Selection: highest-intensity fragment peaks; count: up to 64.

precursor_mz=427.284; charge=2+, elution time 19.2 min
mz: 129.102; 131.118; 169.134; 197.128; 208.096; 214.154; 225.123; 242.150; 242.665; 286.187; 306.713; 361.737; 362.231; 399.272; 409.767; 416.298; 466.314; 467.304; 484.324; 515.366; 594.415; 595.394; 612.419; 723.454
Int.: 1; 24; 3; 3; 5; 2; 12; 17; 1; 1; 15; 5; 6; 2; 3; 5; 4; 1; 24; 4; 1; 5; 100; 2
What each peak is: y3 (416.298), y4 (515.366), y5 (612.419), y5++ (306.713), b2 (242.150), y1-H2O (129.102), y2-NH3 (286.187), y3-NH3 (399.272), y5-NH3 (595.394), y6-NH3 (723.454), y6-NH3++ (362.231), b2-NH3 (225.123), a2 (214.154), int. PV-CO (169.134), int. PV (197.128), int. PVLR (466.314)
First choice: LQPVLRK, probability 0.95
Mods: none | Elemental formula: C39H72N12O9 | Share of listed intensity explained: 74% | Observed mass: 852.553 Da

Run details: The sample: run type: standard. Peptide fragmentation: HCD. The peptides are synthetic standards.